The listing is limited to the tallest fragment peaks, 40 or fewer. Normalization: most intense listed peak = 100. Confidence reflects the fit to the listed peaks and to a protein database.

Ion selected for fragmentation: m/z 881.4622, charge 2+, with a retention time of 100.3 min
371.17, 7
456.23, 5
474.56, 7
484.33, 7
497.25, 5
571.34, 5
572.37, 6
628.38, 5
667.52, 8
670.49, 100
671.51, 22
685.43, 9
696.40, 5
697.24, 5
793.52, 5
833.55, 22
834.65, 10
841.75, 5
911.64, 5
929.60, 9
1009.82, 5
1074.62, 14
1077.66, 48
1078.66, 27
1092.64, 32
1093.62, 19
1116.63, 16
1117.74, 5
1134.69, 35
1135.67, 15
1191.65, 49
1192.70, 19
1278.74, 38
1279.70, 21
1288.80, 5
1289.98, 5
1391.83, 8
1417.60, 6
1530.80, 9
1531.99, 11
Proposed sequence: DAIALSGGPFYPVELGR, probability 99%
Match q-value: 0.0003; Measured neutral mass: 1760.910 Da; Residues whose order the peaks leave open: D1-A4, P9-F10, P12-V13, E14-L15, G16-R17
Fragment assignments:
371.17, 7 b4
456.23, 5 n/a
474.56, 7 n/a
484.33, 7 b5
497.25, 5 n/a
571.34, 5 b6
572.37, 6 n/a
628.38, 5 b7
667.52, 8 b8-H2O
670.49, 100 y6
671.51, 22 y6+i
685.43, 9 b8
696.40, 5 y13^2
697.24, 5 n/a
793.52, 5 n/a
833.55, 22 y7
834.65, 10 y7+i
841.75, 5 n/a
911.64, 5 b10-H2O
929.60, 9 b10
1009.82, 5 n/a
1074.62, 14 b11-H2O
1077.66, 48 y9
1078.66, 27 y9+i
1092.64, 32 b11
1093.62, 19 b11+i
1116.63, 16 y10-H2O
1117.74, 5 n/a
1134.69, 35 y10
1135.67, 15 y10+i
1191.65, 49 y11
1192.70, 19 y11+i
1278.74, 38 y12
1279.70, 21 y12+i
1288.80, 5 b13
1289.98, 5 b13+i
1391.83, 8 y13
1417.60, 6 n/a
1530.80, 9 b15
1531.99, 11 n/a

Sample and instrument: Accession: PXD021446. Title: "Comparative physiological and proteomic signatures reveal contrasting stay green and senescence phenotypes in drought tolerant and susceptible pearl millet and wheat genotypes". The study covers Triticum aestivum and [Pennisetum] glaucum subsp. monodii. Sample details: extract: total protein, SDS-PAGE pre-fractionated, in-gel tryptic digest. Protease for the digest: trypsin. Instrument: LTQ Orbitrap Elite (fragmentation by CID). Fragments were measured at unit resolution, so match them within 0.5 m/z.